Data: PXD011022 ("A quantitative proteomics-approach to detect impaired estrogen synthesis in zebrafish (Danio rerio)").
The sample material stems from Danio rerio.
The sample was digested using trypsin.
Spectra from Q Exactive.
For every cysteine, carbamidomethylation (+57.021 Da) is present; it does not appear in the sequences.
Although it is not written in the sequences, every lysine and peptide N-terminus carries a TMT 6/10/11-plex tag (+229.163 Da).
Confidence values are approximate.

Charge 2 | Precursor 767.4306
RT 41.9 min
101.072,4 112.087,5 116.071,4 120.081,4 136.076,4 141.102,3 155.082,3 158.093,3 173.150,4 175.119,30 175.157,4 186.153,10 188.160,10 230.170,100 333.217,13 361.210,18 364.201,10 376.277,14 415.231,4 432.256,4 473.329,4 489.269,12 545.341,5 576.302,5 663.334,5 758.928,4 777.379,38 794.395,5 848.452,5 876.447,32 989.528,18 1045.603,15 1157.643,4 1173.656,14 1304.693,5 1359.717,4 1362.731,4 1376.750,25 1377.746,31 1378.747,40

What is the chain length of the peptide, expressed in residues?
Peptide length = 12 residues.

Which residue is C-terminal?
The residue is arginine (R).

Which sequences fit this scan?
{"MQSSNVLISGLR": "99%"}

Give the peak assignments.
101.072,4[imm Q] 112.087,5[imm R-NH3] 116.071,4[n/a] 120.081,4[n/a] 136.076,4[n/a] 141.102,3[n/a] 155.082,3[n/a] 158.093,3[y1-NH3] 173.150,4[n/a] 175.119,30[y1] 175.157,4[n/a] 186.153,10[n/a] 188.160,10[n/a] 230.170,100[tag ion] 333.217,13[a1] 361.210,18[b1] 364.201,10[n/a] 376.277,14[n/a] 415.231,4[y4-NH3] 432.256,4[y4] 473.329,4[n/a] 489.269,12[b2] 545.341,5[y5] 576.302,5[b3] 663.334,5[b4] 758.928,4[p-NH3^2] 777.379,38[b5] 794.395,5[n/a] 848.452,5[a6] 876.447,32[b6] 989.528,18[b7] 1045.603,15[y10] 1157.643,4[n/a] 1173.656,14[y11] 1304.693,5[n/a] 1359.717,4[n/a] 1362.731,4[n/a] 1376.750,25[n/a] 1377.746,31[n/a] 1378.747,40[n/a]

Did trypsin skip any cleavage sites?
It has none.

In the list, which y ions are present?
y1, y4, y5, y10 and y11.